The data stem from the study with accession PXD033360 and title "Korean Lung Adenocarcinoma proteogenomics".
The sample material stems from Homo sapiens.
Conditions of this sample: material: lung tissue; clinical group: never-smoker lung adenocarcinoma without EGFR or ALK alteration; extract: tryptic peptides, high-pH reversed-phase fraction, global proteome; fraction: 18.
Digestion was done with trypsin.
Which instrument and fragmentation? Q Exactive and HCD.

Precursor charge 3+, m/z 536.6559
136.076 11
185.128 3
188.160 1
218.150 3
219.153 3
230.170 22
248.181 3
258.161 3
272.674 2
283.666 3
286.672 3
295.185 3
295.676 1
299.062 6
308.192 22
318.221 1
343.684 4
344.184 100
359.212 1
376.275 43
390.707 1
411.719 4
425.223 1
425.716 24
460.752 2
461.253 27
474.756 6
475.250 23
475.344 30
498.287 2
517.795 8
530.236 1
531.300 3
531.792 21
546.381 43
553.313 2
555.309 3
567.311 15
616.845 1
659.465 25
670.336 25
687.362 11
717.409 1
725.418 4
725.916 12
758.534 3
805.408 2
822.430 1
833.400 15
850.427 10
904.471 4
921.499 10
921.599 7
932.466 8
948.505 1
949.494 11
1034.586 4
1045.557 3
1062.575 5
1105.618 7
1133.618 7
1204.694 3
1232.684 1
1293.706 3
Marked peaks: 376.275: y1 +K[TMT6plex]; 475.344: y2 +V; 546.381: y3 +A; 659.465: y4 +L; 758.534: y5 +V; 921.599: y6 +Y; 359.212: b1 +[TMT6plex]-E; 258.161: b2 2+ +R; 286.672: b3 2+ +G; 687.362: b4 +D; 344.184: b4 2+; 850.427: b5 +Y; 425.716: b5 2+; 949.494: b6 +V; 475.250: b6 2+; 1062.575: b7 +L; 531.792: b7 2+; 1133.618: b8 +A; 567.311: b8 2+; 1232.684: b9 +V; 616.845: b9 2+; 498.287: b2-NH3; 555.309: b3-NH3; 670.336: b4-NH3; 833.400: b5-NH3; 932.466: b6-NH3; 1045.557: b7-NH3; 822.430: a5; 921.499: a6; 1034.586: a7; 1105.618: a8; 1204.694: a9; 185.128: int LA; 136.076: imm(Y); 230.170: whole tag
ID: [TMT6plex]-ERGDYVLAVK[TMT6plex], 0.99
Monoisotopic mass: 1606.9448 Da
Error: +0.6 ppm
Explained intensity: 79%
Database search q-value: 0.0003
Taxon: Homo sapiens
Measured neutral mass: 1606.946 Da
Order not shown by the fragments: none